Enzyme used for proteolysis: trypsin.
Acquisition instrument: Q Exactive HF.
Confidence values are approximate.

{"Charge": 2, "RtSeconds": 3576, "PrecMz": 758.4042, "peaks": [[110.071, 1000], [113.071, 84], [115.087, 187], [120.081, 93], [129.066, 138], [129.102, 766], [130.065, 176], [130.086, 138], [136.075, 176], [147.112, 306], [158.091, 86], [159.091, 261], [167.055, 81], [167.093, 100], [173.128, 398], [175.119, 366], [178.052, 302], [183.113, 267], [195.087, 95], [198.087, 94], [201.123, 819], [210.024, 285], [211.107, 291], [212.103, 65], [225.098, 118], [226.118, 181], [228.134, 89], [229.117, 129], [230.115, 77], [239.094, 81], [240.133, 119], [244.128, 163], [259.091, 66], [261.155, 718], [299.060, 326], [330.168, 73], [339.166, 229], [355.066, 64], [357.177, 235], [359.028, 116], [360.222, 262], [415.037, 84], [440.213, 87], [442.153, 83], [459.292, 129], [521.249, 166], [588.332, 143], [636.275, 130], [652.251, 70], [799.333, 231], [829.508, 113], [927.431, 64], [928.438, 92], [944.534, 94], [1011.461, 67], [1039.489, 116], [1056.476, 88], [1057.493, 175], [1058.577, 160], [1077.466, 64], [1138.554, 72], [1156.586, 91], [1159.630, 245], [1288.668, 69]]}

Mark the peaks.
{"y1-H2O": 129.102, "y1-NH3": 130.086, "y1": 147.112, "a2": 201.123, "b2-H2O": 211.107, "b2": 229.117, "y2-NH3": 244.128, "y2": 261.155, "b3-H2O": 339.166, "b3": 357.177, "y3": 360.222, "b4-H2O": 440.213, "y4": 459.292, "y5": 588.332, "y7": 829.508, "y8": 944.534, "b9-H2O": 1039.489, "y9": 1058.577, "b10-H2O": 1138.554, "b10": 1156.586, "y10": 1159.630}

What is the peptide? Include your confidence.
EVQTNDLKEVVNK
Estimated probability: 0.99
Other possibilities: none found

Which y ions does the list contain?
y1, y2, y3, y4, y5, y7, y8, y9 and y10.